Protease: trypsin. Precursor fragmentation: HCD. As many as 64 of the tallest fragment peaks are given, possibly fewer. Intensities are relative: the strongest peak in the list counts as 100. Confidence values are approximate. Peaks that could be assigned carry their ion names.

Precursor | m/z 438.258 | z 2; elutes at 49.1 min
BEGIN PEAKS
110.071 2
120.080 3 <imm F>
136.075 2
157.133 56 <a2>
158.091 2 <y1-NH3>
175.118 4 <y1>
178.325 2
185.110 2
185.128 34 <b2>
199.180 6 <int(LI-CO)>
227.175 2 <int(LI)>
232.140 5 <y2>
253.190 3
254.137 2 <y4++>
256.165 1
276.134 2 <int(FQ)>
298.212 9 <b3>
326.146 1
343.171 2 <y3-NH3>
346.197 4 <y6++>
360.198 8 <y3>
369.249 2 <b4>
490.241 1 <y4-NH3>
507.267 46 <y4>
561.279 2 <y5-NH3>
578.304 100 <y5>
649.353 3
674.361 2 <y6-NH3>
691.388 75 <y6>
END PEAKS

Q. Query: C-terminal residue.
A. Residue: arginine (R).

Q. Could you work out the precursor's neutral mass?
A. Evaluating 2 × (m/z − 1.00728) gives 874.501 Da.

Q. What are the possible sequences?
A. ALIAFQGR [near certain]

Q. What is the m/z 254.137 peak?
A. The signal at m/z 254.137 corresponds to y4++, namely the last 4 residues (FQGR), charge 2+.

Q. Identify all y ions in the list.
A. y1, y2, y3, y4, y5 and y6.

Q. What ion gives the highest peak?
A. The ion y5 accounts for m/z 578.304: the last 5 residues (AFQGR), charge 1+.